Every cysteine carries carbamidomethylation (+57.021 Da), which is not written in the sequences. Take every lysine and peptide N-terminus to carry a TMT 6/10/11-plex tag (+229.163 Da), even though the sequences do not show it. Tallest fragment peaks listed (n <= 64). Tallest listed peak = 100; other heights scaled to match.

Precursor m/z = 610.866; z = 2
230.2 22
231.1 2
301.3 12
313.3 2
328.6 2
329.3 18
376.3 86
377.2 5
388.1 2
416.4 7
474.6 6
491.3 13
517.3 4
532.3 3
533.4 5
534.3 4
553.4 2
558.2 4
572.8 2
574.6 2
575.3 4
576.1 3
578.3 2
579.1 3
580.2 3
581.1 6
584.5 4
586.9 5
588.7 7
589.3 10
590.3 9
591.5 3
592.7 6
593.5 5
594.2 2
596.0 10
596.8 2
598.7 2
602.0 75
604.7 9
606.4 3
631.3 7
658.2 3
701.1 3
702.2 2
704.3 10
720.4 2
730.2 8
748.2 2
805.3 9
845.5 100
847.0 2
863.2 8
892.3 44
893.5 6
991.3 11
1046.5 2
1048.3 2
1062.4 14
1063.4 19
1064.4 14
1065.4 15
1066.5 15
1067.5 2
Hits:
1. VSTNVDK (confidence 99%)
PTMs: only the fixed ones; Molecular formula: C47[13C]8H95N11[15N]2O17; Calculated mass: 1219.7178 Da; Bond coverage: 6 of 6; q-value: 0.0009; Organism: Mus musculus; Order not shown by the fragments: none
Peak identities: a1+ at 301.3 | b1+ at 329.3 | y1+ at 376.3 | y1+ iso1 at 377.2 | a2+ at 388.1 | b2+ at 416.4 | y2+ at 491.3 | b3+ at 517.3 | parent-H2O++ at 602.0 | b4+ at 631.3 | y4+ at 704.3 | b5+ at 730.2 | y5+ at 805.3 | b6+ at 845.5 | y6+ at 892.3 | y6+ iso1 at 893.5

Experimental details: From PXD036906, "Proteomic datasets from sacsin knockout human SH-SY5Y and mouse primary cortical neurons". The biological material was derived from Mus musculus. The peptides result from digestion with trypsin. Note that fragmentation was by CID. Fragments were measured at unit resolution, so match them within 0.5 m/z.